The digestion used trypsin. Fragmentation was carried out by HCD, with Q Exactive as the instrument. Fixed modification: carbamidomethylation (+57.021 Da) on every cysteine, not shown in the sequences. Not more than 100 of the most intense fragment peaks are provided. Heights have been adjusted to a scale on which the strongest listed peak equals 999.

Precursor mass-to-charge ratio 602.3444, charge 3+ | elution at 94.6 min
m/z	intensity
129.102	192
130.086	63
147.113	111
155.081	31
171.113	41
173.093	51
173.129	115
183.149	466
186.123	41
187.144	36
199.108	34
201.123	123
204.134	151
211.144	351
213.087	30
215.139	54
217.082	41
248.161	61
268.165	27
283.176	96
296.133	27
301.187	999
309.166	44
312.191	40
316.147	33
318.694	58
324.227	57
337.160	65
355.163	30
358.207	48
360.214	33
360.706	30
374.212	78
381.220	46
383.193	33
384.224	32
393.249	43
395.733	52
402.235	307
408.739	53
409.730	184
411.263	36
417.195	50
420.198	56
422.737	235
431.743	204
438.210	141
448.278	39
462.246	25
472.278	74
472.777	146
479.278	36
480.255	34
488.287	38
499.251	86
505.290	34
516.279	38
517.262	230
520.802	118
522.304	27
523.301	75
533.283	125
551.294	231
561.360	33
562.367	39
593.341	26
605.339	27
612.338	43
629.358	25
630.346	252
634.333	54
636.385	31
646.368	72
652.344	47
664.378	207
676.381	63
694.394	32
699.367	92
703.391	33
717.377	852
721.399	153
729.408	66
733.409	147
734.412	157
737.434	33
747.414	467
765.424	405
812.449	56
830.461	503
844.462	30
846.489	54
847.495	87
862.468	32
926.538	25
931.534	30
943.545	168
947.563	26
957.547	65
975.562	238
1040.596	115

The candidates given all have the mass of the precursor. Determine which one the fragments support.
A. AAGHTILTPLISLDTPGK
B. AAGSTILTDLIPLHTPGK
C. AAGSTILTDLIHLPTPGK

A, sequence AAGHTILTPLISLDTPGK. Matched b and y ions stand at 20 for A, 4 for B and 4 for C.

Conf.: secure
Fragment assignments: y1 (147.113), y2 (204.134), y3 (301.187), y4 (402.235), y5 (517.262), y6 (630.346), y7 (717.377), y8 (830.461), y9 (943.545), y9^2 (472.278), y10 (1040.596), y10^2 (520.802), b4 (337.160), b5 (438.210), b6 (551.294), b7 (664.378), b8 (765.424), b9^2 (431.743), b10 (975.562), b10^2 (488.287), y1-18 (129.102), y1-17 (130.086), y2-18 (186.123), y3-18 (283.176), y4-18 (384.224), y5-18 (499.251), y6-18 (612.338), y7-18 (699.367), y8-18 (812.449), b5-18 (420.198), b6-18 (533.283), b7-18 (646.368), b8-18 (747.414), b8-18^2 (374.212), b9-18 (844.462), b9-18^2 (422.737), b10-18 (957.547), b10-18^2 (479.278), a4 (309.166), a6 (523.301), a7 (636.385), a8 (737.434), a10 (947.563), int(PG) (155.081), int(TP-28) (171.113), int(IS-28) (173.129), int(PL-28) (183.149), int(TI-28) (187.144), int(TP) (199.108), int(IS) (201.123), int(PL) (211.144), int(TI) (215.139), int(DT) (217.082), int(GHT) (296.133), int(LTP) (312.191), int(PLI) (324.227), int(PLIS) (411.263), int(SLDT) (417.195)